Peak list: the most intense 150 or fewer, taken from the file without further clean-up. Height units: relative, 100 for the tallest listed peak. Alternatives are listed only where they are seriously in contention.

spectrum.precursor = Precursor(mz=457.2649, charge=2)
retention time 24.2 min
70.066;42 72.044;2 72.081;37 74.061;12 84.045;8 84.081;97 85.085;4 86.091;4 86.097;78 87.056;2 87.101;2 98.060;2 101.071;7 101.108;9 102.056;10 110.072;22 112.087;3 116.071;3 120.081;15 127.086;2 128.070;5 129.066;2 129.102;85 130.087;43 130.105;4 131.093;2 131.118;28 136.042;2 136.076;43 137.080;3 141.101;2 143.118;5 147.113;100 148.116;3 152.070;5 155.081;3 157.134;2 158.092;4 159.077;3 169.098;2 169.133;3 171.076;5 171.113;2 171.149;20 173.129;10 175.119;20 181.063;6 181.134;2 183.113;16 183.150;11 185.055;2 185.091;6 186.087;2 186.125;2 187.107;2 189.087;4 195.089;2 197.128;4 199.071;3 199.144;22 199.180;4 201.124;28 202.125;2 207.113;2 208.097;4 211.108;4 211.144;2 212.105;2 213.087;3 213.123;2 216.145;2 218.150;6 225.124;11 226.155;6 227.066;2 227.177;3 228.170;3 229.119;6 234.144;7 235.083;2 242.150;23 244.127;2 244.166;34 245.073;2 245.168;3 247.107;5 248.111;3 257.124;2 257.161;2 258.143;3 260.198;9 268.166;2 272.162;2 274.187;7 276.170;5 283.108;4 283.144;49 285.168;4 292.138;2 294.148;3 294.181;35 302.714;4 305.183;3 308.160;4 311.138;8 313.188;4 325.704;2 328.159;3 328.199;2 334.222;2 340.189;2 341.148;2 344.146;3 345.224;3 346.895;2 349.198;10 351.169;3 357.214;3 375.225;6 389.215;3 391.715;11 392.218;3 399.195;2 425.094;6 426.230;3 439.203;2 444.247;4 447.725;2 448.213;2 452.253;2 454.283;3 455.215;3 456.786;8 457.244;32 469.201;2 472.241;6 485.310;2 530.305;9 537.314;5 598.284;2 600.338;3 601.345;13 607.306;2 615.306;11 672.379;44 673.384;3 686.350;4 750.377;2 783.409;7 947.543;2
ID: LQAAGQAVR (secure)
Modifications: none | Calculated monoisotopic mass: 912.5141 Da | Mass error: +1.2 ppm | Matched intensity: 20% | From protein: FERM domain-containing protein (tln-1, G5EGK1) | Position in protein: 2474-2482 | Order not shown by the fragments: L1-Q2, G5-Q6
Labelled peaks:
* 72.08 = imm. V
* 84.05 = imm. Q-NH3
* 86.10 = imm. L/I
* 87.10 = imm. L/I 13C
* 101.07 = imm. Q
* 112.09 = imm. R-NH3
* 158.09 = y1-NH3
* 175.12 = y1
* 225.12 = b2-NH3
* 242.15 = b2
* 257.12 = AGQ internal
* 257.16 = y2-NH3
* 274.19 = y2
* 313.19 = b3
* 328.16 = QAAG internal
* 328.20 = y3-NH3
* 345.22 = y3
* 530.31 = y5
* 601.35 = y6
* 672.38 = y7
* 673.38 = y7 13C
* 783.41 = y8-NH3

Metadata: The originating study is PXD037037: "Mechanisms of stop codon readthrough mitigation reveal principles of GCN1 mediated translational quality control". Species listed for the study: Caenorhabditis elegans and Homo sapiens. Digest: trypsin. MS2 spectra: HCD, acquired on Q Exactive HF.